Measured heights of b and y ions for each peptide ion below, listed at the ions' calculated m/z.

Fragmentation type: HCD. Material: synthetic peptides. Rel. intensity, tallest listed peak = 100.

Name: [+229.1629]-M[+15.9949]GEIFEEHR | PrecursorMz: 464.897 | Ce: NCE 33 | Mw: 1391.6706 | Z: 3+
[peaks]
156.59	5 y2^2
175.12	25 y1
221.11	2 y3^2
285.64	4 y4^2
312.18	46 y2
359.17	26 y5^2
377.21	12 b1
415.71	3 y6^2
434.23	28 b2
441.22	42 y3
563.27	100 b3
570.26	81 y4
676.35	43 b4
717.33	67 y5
823.42	4 b5
830.42	7 y6

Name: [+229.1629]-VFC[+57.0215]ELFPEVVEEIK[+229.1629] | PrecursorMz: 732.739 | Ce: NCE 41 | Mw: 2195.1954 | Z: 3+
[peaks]
329.24	20 b1
376.28	82 y1
476.31	17 b2
489.36	48 y2
618.40	31 y3
636.34	16 b3
747.45	41 y4
765.38	100 b4
846.51	25 y5
878.46	81 b5
945.58	9 y6
1025.53	49 b6
1074.62	3 y7
1171.68	9 y8
1251.63	8 b8

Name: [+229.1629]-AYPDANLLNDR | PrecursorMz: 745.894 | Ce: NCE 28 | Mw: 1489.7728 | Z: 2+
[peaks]
175.12	75 y1
301.21	50 b1
464.27	75 b2
676.35	75 b4
815.44	100 y7
1027.52	50 y9
1190.58	25 y10
1316.67	25 b10

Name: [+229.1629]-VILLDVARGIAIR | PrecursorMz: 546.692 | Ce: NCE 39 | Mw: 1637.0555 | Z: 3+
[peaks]
175.12	51 y1
288.20	4 y2
329.24	27 b1
343.23	2 y6^2
359.24	7 y3
378.75	4 y7^2
428.28	100 y8^2
442.32	35 b2
472.32	4 y4
485.79	3 y9^2
529.35	29 y5
542.34	3 y10^2
555.41	38 b3
583.88	7 b9^2
598.88	7 y11^2
640.42	14 b10^2
655.42	18 y12^2
675.94	28 b11^2
732.48	8 b12^2
756.48	2 y7
783.52	63 b5
855.55	2 y8
882.59	6 b6
970.58	2 y9
1083.66	2 y10
1166.75	1 b9
1196.75	2 y11
1279.83	3 b10
1309.83	1 y12
1350.87	1 b11

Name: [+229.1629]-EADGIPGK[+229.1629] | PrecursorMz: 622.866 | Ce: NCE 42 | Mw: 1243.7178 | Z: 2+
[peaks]
359.21	26 b1
376.28	25 y1
430.25	8 b2
433.30	7 y2
530.35	100 y3
545.28	40 b3
602.30	51 b4
643.43	3 y4
700.46	11 y5
715.38	27 b5
812.44	2 b6
815.48	3 y6
886.52	3 y7